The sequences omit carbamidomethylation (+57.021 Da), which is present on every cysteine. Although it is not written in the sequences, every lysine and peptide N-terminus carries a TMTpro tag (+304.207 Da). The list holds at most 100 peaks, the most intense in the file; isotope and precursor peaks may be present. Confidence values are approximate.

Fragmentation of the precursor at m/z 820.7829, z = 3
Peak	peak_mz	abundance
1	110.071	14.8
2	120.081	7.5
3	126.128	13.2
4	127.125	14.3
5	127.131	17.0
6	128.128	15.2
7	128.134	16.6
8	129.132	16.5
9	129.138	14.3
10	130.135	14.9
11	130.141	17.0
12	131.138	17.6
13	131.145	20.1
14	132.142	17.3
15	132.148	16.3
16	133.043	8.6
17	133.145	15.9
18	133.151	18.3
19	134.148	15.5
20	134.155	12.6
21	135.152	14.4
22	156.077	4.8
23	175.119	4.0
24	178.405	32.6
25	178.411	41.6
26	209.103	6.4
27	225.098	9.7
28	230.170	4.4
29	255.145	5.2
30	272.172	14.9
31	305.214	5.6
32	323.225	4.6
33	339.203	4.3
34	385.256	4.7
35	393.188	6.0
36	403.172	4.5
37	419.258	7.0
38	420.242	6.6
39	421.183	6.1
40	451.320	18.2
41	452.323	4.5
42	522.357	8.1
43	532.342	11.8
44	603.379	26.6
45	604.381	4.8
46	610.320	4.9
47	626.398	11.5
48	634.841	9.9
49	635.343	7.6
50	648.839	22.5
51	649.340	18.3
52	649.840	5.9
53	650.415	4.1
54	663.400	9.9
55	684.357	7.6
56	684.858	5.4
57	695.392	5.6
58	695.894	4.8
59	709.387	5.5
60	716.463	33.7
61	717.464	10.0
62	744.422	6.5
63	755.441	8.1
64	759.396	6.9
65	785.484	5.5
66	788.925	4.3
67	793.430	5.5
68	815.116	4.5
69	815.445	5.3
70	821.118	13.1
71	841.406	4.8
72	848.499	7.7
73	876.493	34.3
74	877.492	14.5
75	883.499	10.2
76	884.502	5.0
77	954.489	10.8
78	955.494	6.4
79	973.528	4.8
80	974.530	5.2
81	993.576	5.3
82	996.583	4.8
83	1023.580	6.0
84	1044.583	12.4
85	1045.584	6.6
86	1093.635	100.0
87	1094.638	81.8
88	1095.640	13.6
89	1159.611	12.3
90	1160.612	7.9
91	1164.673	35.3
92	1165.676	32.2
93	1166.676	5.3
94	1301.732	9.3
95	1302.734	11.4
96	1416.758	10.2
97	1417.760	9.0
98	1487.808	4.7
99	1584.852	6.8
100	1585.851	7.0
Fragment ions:
110.071: immonium H
126.128: tag reporter
127.125: tag reporter
127.131: tag reporter
128.128: tag reporter
128.134: tag reporter
129.132: tag reporter
129.138: tag reporter
130.135: tag reporter
130.141: tag reporter
131.138: tag reporter
131.145: tag reporter
132.142: tag reporter
132.148: tag reporter
133.043: immonium C(cam)
133.145: tag reporter
133.151: tag reporter
134.148: tag reporter
134.155: tag reporter
135.152: tag reporter
175.119: y1
209.103: internal HA
255.145: y2-NH3
272.172: y2
305.214: tag ion
339.203: internal PLQ
385.256: y3
419.258: b1
421.183: internal PAN(deam)H
532.342: b2
603.379: b3
604.381: b3+i
610.320: internal PLQEAA
626.398: y6
648.839: b9(2+)
649.340: b9(2+)+i
649.840: b9(2+)+2i
684.357: b10(2+)
684.858: b10(2+)+i
716.463: b4
717.464: b4+i
755.441: y7
815.116: p-NH3(3+)
815.445: p-NH3(3+)+i
848.499: a5
876.493: b5
877.492: b5+i
883.499: y8
884.502: y8+i
996.583: y9
1044.583: b7
1045.584: b7+i
1093.635: y10
1094.638: y10+i
1095.640: y10+2i
1159.611: b8
1160.612: b8+i
1164.673: y11
1165.676: y11+i
1166.676: y11+2i
1301.732: y12
1302.734: y12+i
1416.758: y13
1417.760: y13+i
1487.808: y14
1584.852: y15
1585.851: y15+i
Assignment: NLALCPAN(deam)HAPLQEAAVIPR - 99%
Monoisotopic mass: 2459.3280 Da
Precursor error: -0.4 ppm
Explained intensity: 78%
Cleavages seen: 17 of 19
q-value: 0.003
Source protein: Junction plakoglobin (JUP, P14923)
Position in protein: 507-526
Observed mass: 2459.327 Da
Order not shown by the fragments: A15-V17

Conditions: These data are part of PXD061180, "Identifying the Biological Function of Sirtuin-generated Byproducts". Sample from Homo sapiens. Recorded for this sample: strain: HCT116; material: cell lysate; extract: soluble fraction after 48-58 °C heat gradient; multiplexed treatments: water control, O-acetyl-ADP-ribose, ADP-ribose, nicotinamide, NAD, AMP (1 mM each). Digest: trypsin. Run on Orbitrap Fusion Lumos, fragmented with HCD.